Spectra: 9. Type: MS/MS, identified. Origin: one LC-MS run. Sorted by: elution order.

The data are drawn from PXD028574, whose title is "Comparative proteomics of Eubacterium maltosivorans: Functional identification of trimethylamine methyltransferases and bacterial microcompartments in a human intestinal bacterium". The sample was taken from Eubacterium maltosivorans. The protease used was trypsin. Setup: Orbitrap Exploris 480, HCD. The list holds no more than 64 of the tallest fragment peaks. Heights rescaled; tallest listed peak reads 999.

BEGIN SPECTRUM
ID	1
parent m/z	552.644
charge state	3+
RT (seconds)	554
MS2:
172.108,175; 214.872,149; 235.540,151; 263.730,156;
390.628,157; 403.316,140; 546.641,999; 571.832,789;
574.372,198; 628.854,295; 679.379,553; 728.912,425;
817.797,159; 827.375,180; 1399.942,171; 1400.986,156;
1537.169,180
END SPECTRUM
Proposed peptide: QAVTNPDRTVASIKR
How sure: 0.90
Share of listed intensity explained: 68%
Protein: Chaperone protein DnaK (dnaK, A0A4P9CEY8)
Organism: Eubacterium maltosivorans
Measured neutral mass: 1654.910 Da
Interpreted peaks: [(172.108, "a2"), (546.641, "p-H2O³⁺"), (571.832, "y10²⁺"), (574.372, "y5"), (628.854, "y11²⁺"), (679.379, "y12²⁺"), (728.912, "y13²⁺")]

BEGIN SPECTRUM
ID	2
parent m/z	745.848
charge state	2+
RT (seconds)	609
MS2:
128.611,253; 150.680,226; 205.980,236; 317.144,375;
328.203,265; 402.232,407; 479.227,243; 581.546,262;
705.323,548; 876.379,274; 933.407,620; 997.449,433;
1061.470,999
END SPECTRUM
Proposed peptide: TTGGLGAGGNPEM[+15.9949]GQK
How sure: 0.90
Share of listed intensity explained: 60%
Protein: Cell division protein FtsZ (ftsZ, A0A2A5T9U2)
Organism: Eubacterium maltosivorans
Measured neutral mass: 1489.681 Da
Interpreted peaks: [(317.144, "b4"), (479.227, "y4"), (705.323, "y6"), (876.379, "y8"), (933.407, "y9"), (1061.470, "y11")]

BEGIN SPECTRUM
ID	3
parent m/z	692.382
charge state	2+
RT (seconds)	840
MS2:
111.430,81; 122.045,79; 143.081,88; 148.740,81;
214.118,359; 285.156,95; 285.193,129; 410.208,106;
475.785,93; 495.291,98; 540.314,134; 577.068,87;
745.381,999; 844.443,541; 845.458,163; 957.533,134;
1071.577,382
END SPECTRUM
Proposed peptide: AAAVNIVPNSTGAAK
How sure: 0.90
Share of listed intensity explained: 78%
Protein: Glyceraldehyde-3-phosphate dehydrogenase (gap, A0A4P9CD46)
Organism: Eubacterium maltosivorans
Measured neutral mass: 1382.749 Da
Interpreted peaks: [(143.081, "b2"), (214.118, "b3"), (285.156, "internal AVN"), (410.208, "b5-NH3"), (540.314, "b6"), (745.381, "y8"), (844.443, "y9"), (957.533, "y10"), (1071.577, "y11")]

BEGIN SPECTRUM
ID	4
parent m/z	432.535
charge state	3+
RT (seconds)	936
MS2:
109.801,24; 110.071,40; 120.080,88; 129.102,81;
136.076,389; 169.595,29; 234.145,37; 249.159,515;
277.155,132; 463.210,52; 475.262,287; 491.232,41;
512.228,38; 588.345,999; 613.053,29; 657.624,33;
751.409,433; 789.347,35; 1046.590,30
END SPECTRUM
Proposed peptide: QEIHFEDYSK
How sure: 0.90
Share of listed intensity explained: 23%
Protein: Glutamine synthetase type III (CPZ25_011230, A0A4P9C8H7)
Organism: Eubacterium maltosivorans
Measured neutral mass: 1294.583 Da
Interpreted peaks: [(110.071, "H immonium"), (120.080, "F immonium"), (129.102, "y1-H2O"), (136.076, "Y immonium"), (234.145, "y2"), (463.210, "y7²⁺"), (491.232, "b4-NH3"), (512.228, "y4")]

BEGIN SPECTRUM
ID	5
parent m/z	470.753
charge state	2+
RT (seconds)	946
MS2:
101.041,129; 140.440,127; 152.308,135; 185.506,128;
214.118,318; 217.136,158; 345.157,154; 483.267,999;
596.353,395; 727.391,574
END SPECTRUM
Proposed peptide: GGVMLPNPR
How sure: 0.90
Share of listed intensity explained: 78%
Protein: Putative competence-damage inducible protein (cinA, A0A4P9C4J1)
Organism: Eubacterium maltosivorans
Measured neutral mass: 939.491 Da
Interpreted peaks: [(214.118, "b3"), (345.157, "b4"), (483.267, "y4"), (596.353, "y5"), (727.391, "y6")]

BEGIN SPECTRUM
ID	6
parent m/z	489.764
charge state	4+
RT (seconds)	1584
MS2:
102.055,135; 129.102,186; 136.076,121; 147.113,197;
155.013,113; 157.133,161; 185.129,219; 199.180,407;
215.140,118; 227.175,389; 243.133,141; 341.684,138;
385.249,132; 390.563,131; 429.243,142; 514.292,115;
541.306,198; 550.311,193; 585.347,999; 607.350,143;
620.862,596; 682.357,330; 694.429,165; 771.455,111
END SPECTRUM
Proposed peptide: LGLTEDDLELYGKYKAK
How sure: 0.90
Share of listed intensity explained: 28%
Protein: Formate--tetrahydrofolate ligase (fhs, A0A4P9C900)
Organism: Eubacterium maltosivorans
Measured neutral mass: 1955.027 Da
Interpreted peaks: [(102.055, "E immonium"), (129.102, "y1-H2O"), (136.076, "Y immonium"), (147.113, "y1"), (385.249, "b4"), (429.243, "y7²⁺"), (514.292, "b5"), (541.306, "y9-H2O²⁺"), (550.311, "y9²⁺"), (694.429, "y6")]

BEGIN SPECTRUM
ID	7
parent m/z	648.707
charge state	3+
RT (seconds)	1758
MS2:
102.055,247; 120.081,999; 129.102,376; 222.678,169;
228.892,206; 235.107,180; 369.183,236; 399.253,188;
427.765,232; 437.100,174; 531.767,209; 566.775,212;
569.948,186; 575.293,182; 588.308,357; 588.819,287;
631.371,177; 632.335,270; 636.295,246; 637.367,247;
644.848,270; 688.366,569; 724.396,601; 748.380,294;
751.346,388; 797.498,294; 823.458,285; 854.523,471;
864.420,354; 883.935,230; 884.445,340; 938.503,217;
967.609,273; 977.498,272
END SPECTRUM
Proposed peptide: EAHAAGVDLILGPGLNIKR
How sure: 0.90
Share of listed intensity explained: 27%
Protein: Glycosyl hydrolase (CPZ25_017900, A0A4P9CDS0)
Organism: Eubacterium maltosivorans
Measured neutral mass: 1943.099 Da
Interpreted peaks: [(102.055, "a1"), (399.253, "y7²⁺"), (427.765, "y8²⁺"), (751.346, "b8"), (797.498, "y7"), (854.523, "y8"), (864.420, "b9"), (967.609, "y9"), (977.498, "b10")]

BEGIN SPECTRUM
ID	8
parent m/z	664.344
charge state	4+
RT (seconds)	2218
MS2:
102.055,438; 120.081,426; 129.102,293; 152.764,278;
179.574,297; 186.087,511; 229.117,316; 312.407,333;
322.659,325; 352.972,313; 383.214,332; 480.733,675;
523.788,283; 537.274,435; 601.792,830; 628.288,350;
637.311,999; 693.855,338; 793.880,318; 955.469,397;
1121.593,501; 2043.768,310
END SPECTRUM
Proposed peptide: HIHLSQEDLEALFGEGYELTPKK
How sure: 0.90
Share of listed intensity explained: 60%
Protein: Phosphate propanoyltransferase (CPZ25_020025, A0A4P9CCT2)
Organism: Eubacterium maltosivorans
Measured neutral mass: 2653.347 Da
Interpreted peaks: [(102.055, "E immonium"), (120.081, "F immonium"), (129.102, "y1-H2O"), (229.117, "internal DL"), (480.733, "b8²⁺"), (523.788, "y9-H2O²⁺"), (537.274, "b9²⁺"), (601.792, "b10²⁺"), (637.311, "b11²⁺"), (693.855, "b12²⁺"), (1121.593, "y10")]

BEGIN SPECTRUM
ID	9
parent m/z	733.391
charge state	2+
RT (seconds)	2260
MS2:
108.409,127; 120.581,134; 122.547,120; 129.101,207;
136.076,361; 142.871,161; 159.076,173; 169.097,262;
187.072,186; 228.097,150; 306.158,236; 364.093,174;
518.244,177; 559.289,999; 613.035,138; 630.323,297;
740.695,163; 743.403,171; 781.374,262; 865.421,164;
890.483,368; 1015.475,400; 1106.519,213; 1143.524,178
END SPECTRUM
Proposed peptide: EGIYIFIAPPSMK
How sure: 0.90
Share of listed intensity explained: 52%
Protein: Guanylate kinase (gmk, A0A4P9C6J6)
Organism: Eubacterium maltosivorans
Measured neutral mass: 1464.767 Da
Interpreted peaks: [(129.101, "y1-H2O"), (136.076, "Y immonium"), (159.076, "a2"), (169.097, "internal AP"), (187.072, "b2"), (559.289, "y5"), (630.323, "y6"), (743.403, "y7"), (890.483, "y8")]